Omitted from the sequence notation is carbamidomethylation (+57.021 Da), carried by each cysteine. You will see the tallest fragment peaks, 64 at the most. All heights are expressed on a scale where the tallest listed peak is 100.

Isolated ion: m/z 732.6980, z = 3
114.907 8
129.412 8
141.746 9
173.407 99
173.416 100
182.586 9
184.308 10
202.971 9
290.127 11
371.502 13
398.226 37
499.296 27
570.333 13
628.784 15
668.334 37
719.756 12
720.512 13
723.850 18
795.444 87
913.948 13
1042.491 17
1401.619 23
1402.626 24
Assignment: RPSQEQSASASSGQPQAPLNR
Match probability: 0.60
Other contenders: other - 0.40
Neutral mass: 2195.072 Da
Fragment ions: {"y7^2+": 398.23, "y4": 499.30, "y5": 570.33, "y7": 795.44, "b10": 1042.49, "b14": 1401.62, "b14 M+1": 1402.63}

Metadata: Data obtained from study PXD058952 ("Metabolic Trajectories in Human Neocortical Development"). Sample organism: Homo sapiens. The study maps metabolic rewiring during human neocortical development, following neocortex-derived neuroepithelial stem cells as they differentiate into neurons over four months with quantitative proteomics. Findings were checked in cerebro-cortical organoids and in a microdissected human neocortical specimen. Proteins were digested with trypsin. Acquisition: HCD on Orbitrap Fusion.